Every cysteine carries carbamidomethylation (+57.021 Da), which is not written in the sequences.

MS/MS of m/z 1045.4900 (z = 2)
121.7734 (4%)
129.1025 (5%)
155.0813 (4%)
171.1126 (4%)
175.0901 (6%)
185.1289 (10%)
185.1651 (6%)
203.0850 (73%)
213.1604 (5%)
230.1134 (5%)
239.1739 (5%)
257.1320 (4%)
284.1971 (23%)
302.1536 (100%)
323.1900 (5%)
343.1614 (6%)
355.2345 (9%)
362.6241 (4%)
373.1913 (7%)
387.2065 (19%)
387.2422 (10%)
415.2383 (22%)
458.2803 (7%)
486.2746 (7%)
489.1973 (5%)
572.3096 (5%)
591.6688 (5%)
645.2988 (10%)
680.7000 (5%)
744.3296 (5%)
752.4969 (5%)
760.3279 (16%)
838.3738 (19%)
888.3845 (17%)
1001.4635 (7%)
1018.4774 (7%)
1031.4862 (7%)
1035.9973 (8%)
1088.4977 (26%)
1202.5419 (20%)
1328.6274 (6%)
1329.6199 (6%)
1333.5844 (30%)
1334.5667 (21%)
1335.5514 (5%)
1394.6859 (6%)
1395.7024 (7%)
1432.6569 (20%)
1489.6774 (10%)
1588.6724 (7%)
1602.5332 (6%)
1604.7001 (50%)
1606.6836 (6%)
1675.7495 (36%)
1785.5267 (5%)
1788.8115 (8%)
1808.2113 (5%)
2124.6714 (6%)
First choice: MAVLAN(+0.98)GVMNSLQDRYGSY, near certain, 99%
Modifications: deamidation on N6; Calculated monoisotopic mass: 2088.9609 Da; Mass error: +2.2 ppm; Backbone bonds with an ion: 14 of 18; Source protein: ADP-ribosylation factor GTPase-activating protein 2 (ARFGAP2, Q8N6H7); Protein positions: 503-521; Species: Homo sapiens
Fragment annotation: [(489.1973, "y4"), (645.2988, "y5 +R"), (760.3279, "y6 +D"), (888.3845, "y7 +Q"), (1001.4635, "y8 +L"), (1088.4977, "y9 +S"), (1202.5419, "y10 +N"), (1333.5844, "y11 +M"), (1432.6569, "y12 +V"), (1489.6774, "y13 +G"), (1604.7001, "y14 +N(+0.98)"), (1675.7495, "y15 +A"), (838.3738, "y15++"), (1788.8115, "y16 +L"), (203.0850, "b2 +MA"), (302.1536, "b3 +V"), (415.2383, "b4 +L"), (486.2746, "b5 +A"), (175.0901, "a2"), (387.2422, "a4"), (458.2803, "a5"), (171.1126, "int. AV"), (185.1289, "int. LA"), (185.1651, "int. VL-CO"), (213.1604, "int. VL"), (284.1971, "int. AVL"), (343.1614, "int. AN(+0.98)GV"), (355.2345, "int. AVLA")]

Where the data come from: Source species: Homo sapiens. Sample conditions: strain: K562; material: cytoplasmic fraction; extract: total protein; method: nanoLC-MS/MS Q Exactive Plus, data-dependent. Frag. method: HCD.